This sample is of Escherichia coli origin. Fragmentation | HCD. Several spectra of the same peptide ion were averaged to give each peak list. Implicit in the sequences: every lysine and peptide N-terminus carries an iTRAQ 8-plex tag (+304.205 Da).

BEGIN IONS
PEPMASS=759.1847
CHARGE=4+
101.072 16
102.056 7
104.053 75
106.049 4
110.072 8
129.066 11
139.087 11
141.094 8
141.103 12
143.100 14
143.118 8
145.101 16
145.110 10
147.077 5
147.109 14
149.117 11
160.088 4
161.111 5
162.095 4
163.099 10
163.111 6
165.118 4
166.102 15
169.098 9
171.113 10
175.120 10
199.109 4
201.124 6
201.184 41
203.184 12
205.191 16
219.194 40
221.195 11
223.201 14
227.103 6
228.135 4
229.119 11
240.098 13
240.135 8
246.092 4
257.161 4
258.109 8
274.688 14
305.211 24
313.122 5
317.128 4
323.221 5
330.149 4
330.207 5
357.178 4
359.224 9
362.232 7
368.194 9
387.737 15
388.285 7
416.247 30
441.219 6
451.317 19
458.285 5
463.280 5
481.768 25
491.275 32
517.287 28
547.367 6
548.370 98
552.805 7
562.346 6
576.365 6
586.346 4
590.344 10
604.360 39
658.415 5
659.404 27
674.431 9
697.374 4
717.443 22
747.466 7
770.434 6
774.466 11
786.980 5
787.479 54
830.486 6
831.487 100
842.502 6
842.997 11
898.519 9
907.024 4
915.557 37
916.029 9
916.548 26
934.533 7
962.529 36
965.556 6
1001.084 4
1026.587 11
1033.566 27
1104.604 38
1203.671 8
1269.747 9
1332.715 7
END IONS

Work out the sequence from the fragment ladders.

The precursor ion (m/z 759.1847, charge 4+) has a neutral mass of 3032.710 Da.

For the y series, read from the C-terminus and start from water plus a proton (19.018):
y1 451.317: +432.299 = K(+304.21)
y2 548.370: +97.053 = P
y4 747.466: +199.096 = a gap that may be A + Q (this step gives no order)
y6 915.557: +168.091 = a gap that may be A + P (this step gives no order)
The whole peptide (MH+) lies 2118.16 above the last y ion, matching an unassigned stretch

b ions in order from the N-terminus, measured from a proton (1.007):
b1 362.232: +361.225 = G with the terminal +304.21
b2 491.275: +129.043 = E
b3 604.360: +113.085 = L/I
b4 717.443: +113.083 = L/I
b5 774.466: +57.023 = G
b6 831.487: +57.021 = G
b7 962.529: +131.042 = M
b8 1033.566: +71.037 = A
b9 1104.604: +71.038 = A
b10 1203.671: +99.067 = V
b11 1332.715: +129.044 = E

Across the two ladders, b 1332.715 to the complement of y 915.557: 786.45 = an unassigned stretch

Reading, N- to C-terminus: GELLGGMAAVE<786.45><168.091><199.096>PK (unresolved stretches are given as masses). Read L as L or I.

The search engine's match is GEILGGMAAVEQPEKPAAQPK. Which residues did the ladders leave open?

QPEK(itraq8) accounts for the 786.45 gap (calc. 786.454).
PA accounts for the 168.091 gap (calc. 168.090).
AQ accounts for the 199.096 gap (calc. 199.096).
The peptide's calculated mass is 3032.710 Da.

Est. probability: 99%
Identified fragments:
y1: 451.317
y2: 548.370
y2^2+: 274.688
y4: 747.466
y6: 915.557
y6^2+: 458.285
y7^2+: 674.431
y9^2+: 787.479
y11^2+: 916.029
y12^2+: 965.556
y13^2+: 1001.084
b1: 362.232
b2: 491.275
b3: 604.360
b4: 717.443
b5: 774.466
b6: 831.487
b7: 962.529
b8: 1033.566
b9: 1104.604
b10: 1203.671
b11: 1332.715
y3-H2O: 658.415
y3-NH3: 659.404
y3-NH3^2+: 330.207
y10-H2O^2+: 842.502
y10-NH3^2+: 842.997
y11-H2O^2+: 907.024
b3-H2O: 586.346
a2: 463.280
a3: 576.365
a7: 934.533
PA-CO internal: 141.103
LG-CO internal: 143.118
PA internal: 169.098
LG internal: 171.113
PE-CO internal: 199.109
VE-CO internal: 201.124
PE internal: 227.103
LGG internal: 228.135
VE internal: 229.119
EQ-H2O internal: 240.098
PAA internal: 240.135
GGM internal: 246.092
EQ internal: 258.109
GGMA internal: 317.128
VEQ internal: 357.178
PAAQ internal: 368.194
EK internal: 562.346
PEKPAA internal: 898.519
immonium Q: 101.072
immonium E: 102.056
immonium M: 104.053
cleaved tag: 305.211
y6 isotope: 916.548